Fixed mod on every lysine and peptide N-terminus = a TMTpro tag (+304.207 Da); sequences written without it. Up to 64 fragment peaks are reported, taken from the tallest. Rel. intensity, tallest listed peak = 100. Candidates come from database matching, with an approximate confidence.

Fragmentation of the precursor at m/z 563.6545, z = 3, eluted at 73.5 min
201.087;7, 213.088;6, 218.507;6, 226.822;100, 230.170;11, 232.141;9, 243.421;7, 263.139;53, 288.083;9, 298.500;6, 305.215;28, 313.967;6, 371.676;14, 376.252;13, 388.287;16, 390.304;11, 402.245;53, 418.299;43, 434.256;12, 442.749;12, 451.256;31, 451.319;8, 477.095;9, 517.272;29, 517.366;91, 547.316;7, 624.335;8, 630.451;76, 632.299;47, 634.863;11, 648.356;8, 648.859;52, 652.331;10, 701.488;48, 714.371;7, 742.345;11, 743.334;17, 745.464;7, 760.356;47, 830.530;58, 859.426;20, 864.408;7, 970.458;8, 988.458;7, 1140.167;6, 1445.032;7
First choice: IVLAEVQDN(+0.98)GIGR
Estimated confidence: 0.99
Mods: deamidation on N9
Formula: C67[13C]7H126N18[15N]2O24
Monoisotopic mass: 1687.9429 Da
Precursor mass error: -0.8 ppm
Protein match: Alkyl hydroperoxide reductase C (ahpC, Q6MK92)
Species: Bdellovibrio bacteriovorus
Residues whose order the peaks leave open: G10-I11, G12-R13
Labelled peaks: y2 at 232.141 | y4 at 402.245 | y5 at 517.272 | y6 at 632.299 | y7 at 760.356 | y8 at 859.426 | b1 at 418.299 | b2 at 517.366 | b3 at 630.451 | b4 at 701.488 | b5 at 830.530 | y7-H2O at 742.345 | y7-NH3 at 743.334 | y7-H2O^2 at 371.676 | y9-H2O at 970.458 | a1 at 390.304 | internal AE at 201.087 | internal DN(+0.98)G at 288.083 | tag ion at 305.215

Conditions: Enzymatic digestion was performed using trypsin. These spectra were measured on Orbitrap Fusion Lumos.